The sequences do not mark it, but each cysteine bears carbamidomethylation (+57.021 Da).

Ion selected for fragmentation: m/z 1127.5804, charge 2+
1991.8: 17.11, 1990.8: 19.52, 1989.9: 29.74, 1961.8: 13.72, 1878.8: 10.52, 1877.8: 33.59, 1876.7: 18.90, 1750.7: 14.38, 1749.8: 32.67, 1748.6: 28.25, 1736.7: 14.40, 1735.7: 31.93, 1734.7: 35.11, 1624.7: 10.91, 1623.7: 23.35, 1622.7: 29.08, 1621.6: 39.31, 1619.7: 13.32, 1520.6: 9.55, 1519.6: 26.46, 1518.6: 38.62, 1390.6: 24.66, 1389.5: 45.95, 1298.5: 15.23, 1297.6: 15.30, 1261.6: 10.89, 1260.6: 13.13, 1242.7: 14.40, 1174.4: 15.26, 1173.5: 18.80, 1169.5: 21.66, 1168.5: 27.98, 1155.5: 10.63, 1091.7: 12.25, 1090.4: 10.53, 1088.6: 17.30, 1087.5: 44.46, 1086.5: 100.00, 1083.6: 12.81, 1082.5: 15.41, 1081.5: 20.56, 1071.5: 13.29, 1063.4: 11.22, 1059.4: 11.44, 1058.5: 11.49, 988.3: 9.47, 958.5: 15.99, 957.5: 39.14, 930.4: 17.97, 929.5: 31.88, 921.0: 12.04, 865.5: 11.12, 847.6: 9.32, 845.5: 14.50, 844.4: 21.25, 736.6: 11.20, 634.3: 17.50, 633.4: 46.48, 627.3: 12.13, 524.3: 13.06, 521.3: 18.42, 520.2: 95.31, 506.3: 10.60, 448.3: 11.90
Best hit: IR(+6)EDLPNLESSEETEQINK(+4) [0.99]
Modified residues: a heavy SILAC label on R2 and a SILAC label on K19; Molecular formula: C87[13C]6H150[2H]4N26O38; Error: +4.1 ppm; Intensity explained: 77%; Cleavages seen: 14 of 18; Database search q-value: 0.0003; Protein: Vacuolar protein sorting-associated protein 35 (VPS35, Q96QK1); Residues: 750-768; Precursor neutral mass: 2253.146 Da; Order not shown by the fragments: R2-D4, P6-N7, N18-K19
Peak labels:
| m/z | ion |
|---|---|
| 1086.5 | b9 |
| 520.2 | b4 |
| 633.4 | b5 |
| 1389.5 | b12 |
| 1087.5 | b9 13C |
| 1621.6 | y14 |
| 957.5 | b8 |
| 1518.6 | b13 |
| 1734.7 | y15 |
| 1749.8 | b15 13C |
| 1735.7 | y15 13C |
| 929.5 | a8 |
| 1989.9 | b17 |
| 1622.7 | y14 13C |
| 1748.6 | b15 |
| 1168.5 | y10 |
| 1519.6 | b13 13C |
| 1390.6 | b12 13C |
| 1169.5 | y10 13C |
| 844.4 | b7 |
| 1081.5 | y9 |
| 1990.8 | b17 13C |
| 1876.7 | b16 |
| 1173.5 | b10 |
| 521.3 | b4 13C |
| 634.3 | b5 13C |
| 958.5 | b8 13C |
| 1082.5 | y9 13C |
| 1297.6 | y11 |
| 1174.4 | b10 13C |
| 1298.5 | y11 13C |
| 845.5 | b7 13C |
| 1619.7 | b14 |
| 1071.5 | y18++ |
| 1260.6 | b11 |
| 1058.5 | a9 |
| 1063.4 | y9-H2O |
| 865.5 | y7 |
| 1261.6 | b11 13C |
| 1155.5 | b10-H2O |
| 506.3 | y4 |

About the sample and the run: The sample was prepared from Homo sapiens. Proteins were proteolysed with trypsin. Tandem mass spectra were obtained on LTQ Orbitrap Velos by means of CID fragmentation. Expect fragment mass errors of up to 0.5 m/z.